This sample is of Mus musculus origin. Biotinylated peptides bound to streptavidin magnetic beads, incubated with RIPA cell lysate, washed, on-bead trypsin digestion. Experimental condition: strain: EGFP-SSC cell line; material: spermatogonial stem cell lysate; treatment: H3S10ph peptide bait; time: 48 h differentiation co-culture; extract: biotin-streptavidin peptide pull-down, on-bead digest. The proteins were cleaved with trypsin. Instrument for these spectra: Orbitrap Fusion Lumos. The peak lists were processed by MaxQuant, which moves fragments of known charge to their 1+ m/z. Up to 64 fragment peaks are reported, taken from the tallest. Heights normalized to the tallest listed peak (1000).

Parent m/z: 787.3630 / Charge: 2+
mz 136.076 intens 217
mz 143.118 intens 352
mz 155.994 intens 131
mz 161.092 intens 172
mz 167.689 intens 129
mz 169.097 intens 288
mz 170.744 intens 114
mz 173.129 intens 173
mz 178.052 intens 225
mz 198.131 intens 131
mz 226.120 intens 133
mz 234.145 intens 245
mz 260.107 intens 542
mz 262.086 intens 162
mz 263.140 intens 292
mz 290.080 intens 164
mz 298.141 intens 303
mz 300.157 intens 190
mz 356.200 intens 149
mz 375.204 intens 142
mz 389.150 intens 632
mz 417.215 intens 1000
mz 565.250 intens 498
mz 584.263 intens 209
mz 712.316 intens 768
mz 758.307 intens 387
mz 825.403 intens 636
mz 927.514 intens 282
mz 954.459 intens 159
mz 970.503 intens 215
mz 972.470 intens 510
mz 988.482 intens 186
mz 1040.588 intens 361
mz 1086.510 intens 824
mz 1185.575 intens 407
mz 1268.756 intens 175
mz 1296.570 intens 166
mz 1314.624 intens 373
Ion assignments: 234.145 y2 | 260.107 b2 | 262.086 int. C(cam)E-28 | 290.080 int. C(cam)E | 375.204 int. NFI | 389.150 b3 | 565.250 y5 | 712.316 y6 | 825.403 y7 | 954.459 y8-18 | 972.470 y8 | 1086.510 y9 | 1185.575 y10 | 1314.624 y11
Suggested sequence: VC(cam)EVNFIFSEDSK
P(correct): 0.99
Calculated mass: 1572.7130 Da; Precursor error: -1.0 ppm; Bonds covered: 8 of 12; Protein's organism: Mus musculus; Neutral mass: 1572.711 Da